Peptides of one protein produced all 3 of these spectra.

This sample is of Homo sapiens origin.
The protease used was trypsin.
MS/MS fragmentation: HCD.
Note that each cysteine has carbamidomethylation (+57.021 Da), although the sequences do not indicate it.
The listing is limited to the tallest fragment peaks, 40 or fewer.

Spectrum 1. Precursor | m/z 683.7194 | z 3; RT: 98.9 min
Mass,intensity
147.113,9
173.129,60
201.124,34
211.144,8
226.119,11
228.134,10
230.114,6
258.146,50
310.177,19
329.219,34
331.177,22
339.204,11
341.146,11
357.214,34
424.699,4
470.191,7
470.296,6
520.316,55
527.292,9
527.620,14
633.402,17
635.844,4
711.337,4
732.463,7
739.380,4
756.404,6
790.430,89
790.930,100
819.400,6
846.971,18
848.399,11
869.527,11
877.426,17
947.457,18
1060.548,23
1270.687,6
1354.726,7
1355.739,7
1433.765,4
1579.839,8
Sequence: SLGVIPQDEQLHVLPLYK (99%)
Fragment matches: 790.930 is y13^2 M+1; 790.430 is y13^2; 173.129 is a2; 520.316 is y4; 258.146 is b3; 201.124 is b2; 357.214 is b4; 329.219 is a4; 310.177 is y2; 846.971 is y14^2; 633.402 is y5; 339.204 is b4-H2O; 869.527 is y7; 226.119 is int(PQ); 341.146 is int(PQD); 147.113 is y1; 1579.839 is y13; 211.144 is int(IP); 470.191 is int(PQDE); 732.463 is y6; 470.296 is b5; 711.337 is int(PQDEQL)

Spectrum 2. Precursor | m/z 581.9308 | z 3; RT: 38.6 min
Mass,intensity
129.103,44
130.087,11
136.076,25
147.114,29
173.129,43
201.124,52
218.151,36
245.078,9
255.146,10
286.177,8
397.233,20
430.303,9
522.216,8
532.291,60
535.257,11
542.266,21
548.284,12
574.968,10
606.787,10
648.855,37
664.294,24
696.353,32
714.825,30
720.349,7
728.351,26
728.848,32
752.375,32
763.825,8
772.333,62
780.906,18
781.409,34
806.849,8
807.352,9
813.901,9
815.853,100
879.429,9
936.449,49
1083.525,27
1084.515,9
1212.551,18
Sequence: LSDTDEFGSKEGMEAK (99%)
Fragment matches: 815.853 is y15^2; 772.333 is y14^2; 201.124 is b2; 936.449 is y9; 129.103 is y1-H2O; 173.129 is a2; 218.151 is y2; 714.825 is y13^2; 147.114 is y1; 1083.525 is y10; 664.294 is y6; 542.266 is y10^2; 1212.551 is y11; 535.257 is y5; 130.087 is y1-NH3; 606.787 is y11^2; 807.352 is y15-NH3^2; 245.078 is int(DE); 879.429 is y8; 763.825 is b14^2; 806.849 is y15-H2O^2

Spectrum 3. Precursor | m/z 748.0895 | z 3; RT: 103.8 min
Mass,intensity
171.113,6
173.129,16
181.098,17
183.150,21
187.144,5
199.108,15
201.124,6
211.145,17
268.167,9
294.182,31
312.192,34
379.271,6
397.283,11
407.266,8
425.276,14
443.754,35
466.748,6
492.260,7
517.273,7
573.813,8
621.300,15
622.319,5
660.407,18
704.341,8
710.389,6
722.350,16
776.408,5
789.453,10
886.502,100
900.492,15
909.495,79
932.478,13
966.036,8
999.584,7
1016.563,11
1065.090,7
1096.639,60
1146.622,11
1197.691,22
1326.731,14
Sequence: LPTLPGISHETPLPESALTLR (99%)
Fragment matches: 886.502 is y8; 909.495 is y17^2; 1096.639 is y10; 443.754 is y8^2; 312.192 is b3; 294.182 is b3-H2O; 1197.691 is y11; 183.150 is a2; 660.407 is y6; 181.098 is int(PT-H2O); 211.145 is b2; 173.129 is int(IS-CO); 199.108 is int(PT); 900.492 is y17-H2O^2; 621.300 is int(PGISHE); 425.276 is b4; 1326.731 is y12; 1016.563 is y19^2; 1146.622 is b11; 397.283 is a4; 789.453 is y7; 268.167 is int(LPG); 573.813 is b11^2; 966.036 is y18^2; 407.266 is b4-H2O; 492.260 is int(PGISH); 999.584 is y9; 1065.090 is y20^2; 201.124 is int(IS); 171.113 is int(GI); 710.389 is y20^3

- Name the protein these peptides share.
  Methylcytosine dioxygenase TET1 (TET1, Q8NFU7).